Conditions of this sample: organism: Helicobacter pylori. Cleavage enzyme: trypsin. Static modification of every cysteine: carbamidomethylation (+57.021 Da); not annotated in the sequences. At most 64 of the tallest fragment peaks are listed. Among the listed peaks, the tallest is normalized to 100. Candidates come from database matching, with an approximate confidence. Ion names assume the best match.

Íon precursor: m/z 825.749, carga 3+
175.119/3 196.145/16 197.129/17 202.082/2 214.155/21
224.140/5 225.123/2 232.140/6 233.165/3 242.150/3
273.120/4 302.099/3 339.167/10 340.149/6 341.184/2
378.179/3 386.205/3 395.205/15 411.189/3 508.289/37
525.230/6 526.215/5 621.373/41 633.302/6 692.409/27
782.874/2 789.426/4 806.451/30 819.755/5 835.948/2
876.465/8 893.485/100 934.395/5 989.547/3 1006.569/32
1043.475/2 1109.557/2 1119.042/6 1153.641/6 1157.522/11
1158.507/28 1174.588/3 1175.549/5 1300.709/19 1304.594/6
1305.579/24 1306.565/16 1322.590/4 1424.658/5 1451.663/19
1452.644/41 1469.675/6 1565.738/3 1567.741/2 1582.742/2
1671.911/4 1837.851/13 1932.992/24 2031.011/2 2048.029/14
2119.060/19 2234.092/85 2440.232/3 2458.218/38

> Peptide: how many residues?
Residue count: 21.

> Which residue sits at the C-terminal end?
It is arginine (R).

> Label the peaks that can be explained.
{"175.119": "y1", "202.082": "internal SN", "214.155": "a2", "224.140": "b2-H2O", "225.123": "b2-NH3", "232.140": "y2", "242.150": "b2", "273.120": "internal SNA", "302.099": "internal DAD", "339.167": "b3-H2O", "340.149": "b3-NH3", "378.179": "y3-NH3", "386.205": "internal ISNA", "395.205": "y3", "411.189": "b4-NH3", "508.289": "y4", "525.230": "b5-H2O", "526.215": "b5-NH3", "621.373": "y5", "692.409": "y6", "782.874": "b13-H2O^2", "789.426": "y7-NH3", "806.451": "y7", "835.948": "y14^2", "876.465": "y8-NH3", "893.485": "y8", "989.547": "y9-NH3", "1006.569": "y9", "1043.475": "b9-NH3", "1153.641": "y10", "1157.522": "b10-H2O", "1158.507": "b10-NH3", "1300.709": "y11", "1304.594": "b11-H2O", "1305.579": "b11-NH3", "1451.663": "b12-H2O", "1452.644": "b12-NH3", "1469.675": "b12", "1565.738": "b13-NH3", "1837.851": "b16-NH3", "1932.992": "y16", "2031.011": "y17-NH3", "2048.029": "y17", "2119.060": "y18", "2234.092": "y19"}

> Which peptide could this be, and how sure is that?
QIDADFDRVDFFISNAIIYGR
Assignment confidence: almost certain
Other contenders: none found

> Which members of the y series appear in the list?
y1, y2, y3, y4, y5, y6, y7, y8, y9, y10, y11, y14, y16, y17, y18 and y19.